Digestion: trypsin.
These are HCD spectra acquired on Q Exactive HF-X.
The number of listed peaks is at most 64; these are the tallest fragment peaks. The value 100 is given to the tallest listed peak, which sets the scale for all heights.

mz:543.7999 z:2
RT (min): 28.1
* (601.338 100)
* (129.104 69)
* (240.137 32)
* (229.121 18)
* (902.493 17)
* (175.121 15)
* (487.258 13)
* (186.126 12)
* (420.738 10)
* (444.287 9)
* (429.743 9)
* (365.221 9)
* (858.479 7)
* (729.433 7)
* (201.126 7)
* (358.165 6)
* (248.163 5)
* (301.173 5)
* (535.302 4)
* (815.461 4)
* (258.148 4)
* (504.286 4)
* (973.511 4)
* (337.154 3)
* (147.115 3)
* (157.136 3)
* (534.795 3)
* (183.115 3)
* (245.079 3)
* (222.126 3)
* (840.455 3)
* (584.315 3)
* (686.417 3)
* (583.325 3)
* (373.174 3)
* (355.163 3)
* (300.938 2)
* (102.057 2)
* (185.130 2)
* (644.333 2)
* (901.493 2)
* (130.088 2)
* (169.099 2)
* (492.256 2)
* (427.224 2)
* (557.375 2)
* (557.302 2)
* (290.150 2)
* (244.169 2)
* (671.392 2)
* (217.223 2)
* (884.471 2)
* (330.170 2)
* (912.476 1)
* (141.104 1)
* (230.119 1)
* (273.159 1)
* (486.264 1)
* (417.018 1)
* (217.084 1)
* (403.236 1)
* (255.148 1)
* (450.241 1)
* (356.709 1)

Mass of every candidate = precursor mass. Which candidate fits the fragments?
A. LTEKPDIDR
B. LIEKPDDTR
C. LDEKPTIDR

Choose C, LDEKPTIDR.

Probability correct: 99%
Fragment annotation: 102.057 imm(E) | 175.121 y1 | 201.126 a2 | 217.084 internal DE-CO | 229.121 b2 | 240.137 internal EK-H2O | 245.079 internal DE | 258.148 internal EK | 290.150 y2 | 301.173 y5++ | 330.170 a3 | 355.163 internal DEK-H2O | 356.709 y6-NH3++ | 358.165 b3 | 365.221 y6++ | 373.174 internal DEK | 403.236 y3 | 420.738 y7-H2O++ | 427.224 internal PTID | 429.743 y7++ | 486.264 b4 | 487.258 y8++ | 504.286 y4 | 534.795 prec-H2O++ | 583.325 y5-H2O | 584.315 y5-NH3 | 601.338 y5 | 729.433 y6 | 858.479 y7 | 912.476 b8 | 973.511 y8
Likely interfering peptide: GKSEELPVTK (2+, m/z 544.31): 147.115 y1 | 186.126 b2 | 248.163 y2 | 273.159 b3 | 444.287 y4 | 557.375 y5 | 644.333 b6 | 686.417 y6 | 815.461 y7 | 840.455 b8 | 902.493 y8